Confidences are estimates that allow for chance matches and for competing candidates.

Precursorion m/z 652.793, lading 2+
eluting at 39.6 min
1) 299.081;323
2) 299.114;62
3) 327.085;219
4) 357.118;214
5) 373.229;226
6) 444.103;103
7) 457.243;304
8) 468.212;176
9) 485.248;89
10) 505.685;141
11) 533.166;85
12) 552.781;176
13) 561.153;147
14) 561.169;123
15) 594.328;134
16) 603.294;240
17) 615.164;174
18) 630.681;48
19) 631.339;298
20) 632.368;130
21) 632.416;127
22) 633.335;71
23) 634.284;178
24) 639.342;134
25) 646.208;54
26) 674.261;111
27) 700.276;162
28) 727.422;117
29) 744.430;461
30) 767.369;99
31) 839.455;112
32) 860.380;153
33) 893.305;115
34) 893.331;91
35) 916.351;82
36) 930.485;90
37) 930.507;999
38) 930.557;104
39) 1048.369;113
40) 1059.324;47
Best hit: Y[Phospho]MWINQELK - secure, 99%
Share of listed intensity explained: 35% | Bond coverage: 4 of 8 | From protein: Kinesin-like protein KIF7 (KIF7, Q2M1P5) | Residues: 1200-1208 | Protein's organism: Homo sapiens | Observed mass: 1303.571 Da | Residues whose order the peaks leave open: Y1-M2, N5-Q6, E7-K9
Assigned peaks: 457.243 = y7-17(2+); 533.166 = a3; 561.153 = b3; 631.339 = y5; 744.430 = y6; 916.351 = b6; 930.507 = y7

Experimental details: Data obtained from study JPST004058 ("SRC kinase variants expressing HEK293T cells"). The analysed material came from Homo sapiens. The sample: strain: HEK293T; material: cell lysate; extract: TiO2 phosphopeptide enrichment. The peptides result from digestion with trypsin.